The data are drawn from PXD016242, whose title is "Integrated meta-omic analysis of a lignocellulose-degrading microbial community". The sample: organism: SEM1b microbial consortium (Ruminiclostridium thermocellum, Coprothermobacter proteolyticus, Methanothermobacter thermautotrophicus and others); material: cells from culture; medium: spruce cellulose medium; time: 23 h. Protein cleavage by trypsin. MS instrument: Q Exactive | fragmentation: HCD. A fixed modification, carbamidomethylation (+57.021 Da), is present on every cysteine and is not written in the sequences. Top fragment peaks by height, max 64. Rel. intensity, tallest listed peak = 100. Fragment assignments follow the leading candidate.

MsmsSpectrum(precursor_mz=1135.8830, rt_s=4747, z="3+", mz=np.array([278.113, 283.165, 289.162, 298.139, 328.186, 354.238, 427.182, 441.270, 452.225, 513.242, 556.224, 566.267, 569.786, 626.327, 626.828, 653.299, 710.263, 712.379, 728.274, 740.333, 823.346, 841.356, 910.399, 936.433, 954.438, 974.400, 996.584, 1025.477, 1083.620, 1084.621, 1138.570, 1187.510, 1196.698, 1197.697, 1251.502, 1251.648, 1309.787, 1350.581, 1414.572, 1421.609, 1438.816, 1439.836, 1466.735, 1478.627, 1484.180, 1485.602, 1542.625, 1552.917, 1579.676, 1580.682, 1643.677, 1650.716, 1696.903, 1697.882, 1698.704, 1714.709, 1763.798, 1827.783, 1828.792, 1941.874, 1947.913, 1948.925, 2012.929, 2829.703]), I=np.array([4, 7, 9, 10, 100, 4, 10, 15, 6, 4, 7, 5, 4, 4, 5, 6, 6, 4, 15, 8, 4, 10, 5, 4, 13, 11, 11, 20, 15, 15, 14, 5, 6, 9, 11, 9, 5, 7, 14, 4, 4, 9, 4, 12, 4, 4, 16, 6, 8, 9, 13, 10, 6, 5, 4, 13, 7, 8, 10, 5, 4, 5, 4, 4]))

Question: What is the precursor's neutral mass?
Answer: Neutral mass: 3404.627 Da; formula: (m/z − 1.00728) × 3.

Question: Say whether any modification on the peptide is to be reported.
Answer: Yes, list oxidation on M25.

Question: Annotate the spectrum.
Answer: 289.16 y2, 298.14 int PEA, 328.19 b3, 427.18 int PEAE, 441.27 b4, 452.23 y3, 556.22 int PEAEE, 566.27 y4, 653.30 y5, 740.33 y6, 910.40 y8-CH4SO, 974.40 y8, 1187.51 y10-CH4SO, 1251.50 y10, 1414.57 y11, 1421.61 y12-CH4SO, 1478.63 y13-CH4SO, 1485.60 y12, 1542.63 y13, 1579.68 y14-CH4SO, 1580.68 y14-CH4SO isotope, 1643.68 y14, 1650.72 y15-CH4SO, 1714.71 y15, 1763.80 y16-CH4SO, 1827.78 y16, 1828.79 y16 isotope, 1947.91 y18-CH4SO, 1948.93 y18-CH4SO isotope

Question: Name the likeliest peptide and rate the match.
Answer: DVLLPEAEEGDILAILATGAYNYSM(+15.99)SSNYNR [0.99]

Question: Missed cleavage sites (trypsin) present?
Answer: None.

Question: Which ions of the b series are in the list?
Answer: b3 and b4.

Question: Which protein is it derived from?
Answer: Diaminopimelate decarboxylase (lysA, A3DD89, Acetivibrio thermocellus), residues 371 to 401.

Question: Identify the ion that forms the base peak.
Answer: The ion b3 gives the peak at m/z 328.186; it corresponds to the first 3 residues (DVL), charge 1+.